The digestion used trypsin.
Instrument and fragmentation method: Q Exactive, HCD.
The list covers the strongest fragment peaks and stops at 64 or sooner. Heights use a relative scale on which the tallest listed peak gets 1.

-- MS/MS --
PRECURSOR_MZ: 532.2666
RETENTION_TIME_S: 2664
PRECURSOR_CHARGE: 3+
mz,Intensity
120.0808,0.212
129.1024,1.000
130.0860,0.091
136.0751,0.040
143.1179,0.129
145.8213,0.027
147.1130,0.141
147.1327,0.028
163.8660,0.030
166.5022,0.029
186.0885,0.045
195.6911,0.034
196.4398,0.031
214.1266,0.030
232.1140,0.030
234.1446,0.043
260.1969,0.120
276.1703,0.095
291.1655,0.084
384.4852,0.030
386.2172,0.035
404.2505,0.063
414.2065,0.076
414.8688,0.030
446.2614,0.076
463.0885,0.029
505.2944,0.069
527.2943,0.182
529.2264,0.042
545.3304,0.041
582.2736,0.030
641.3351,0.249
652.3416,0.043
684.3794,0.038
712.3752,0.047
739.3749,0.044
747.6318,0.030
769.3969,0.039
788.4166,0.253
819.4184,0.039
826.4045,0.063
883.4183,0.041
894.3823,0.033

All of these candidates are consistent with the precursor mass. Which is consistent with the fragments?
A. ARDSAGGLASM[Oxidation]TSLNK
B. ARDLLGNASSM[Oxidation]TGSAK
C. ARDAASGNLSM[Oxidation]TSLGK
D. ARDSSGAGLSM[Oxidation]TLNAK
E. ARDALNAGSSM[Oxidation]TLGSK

E - ARDALNAGSSM[Oxidation]TLGSK.

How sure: 99%
What each peak is: 129.10 y_1-H2O | 130.09 y_1-NH3 | 147.11 y_1 | 234.14 y_2 | 291.17 y_3 | 386.22 a_4 | 404.25 y_4 | 414.21 b_4 | 505.29 y_5 | 527.29 b_5 | 641.34 b_6 | 652.34 y_6 | 684.38 a_7 | 712.38 b_7 | 739.37 y_7 | 769.40 b_8 | 819.42 y_9-CH4SO | 826.40 y_8 | 883.42 y_9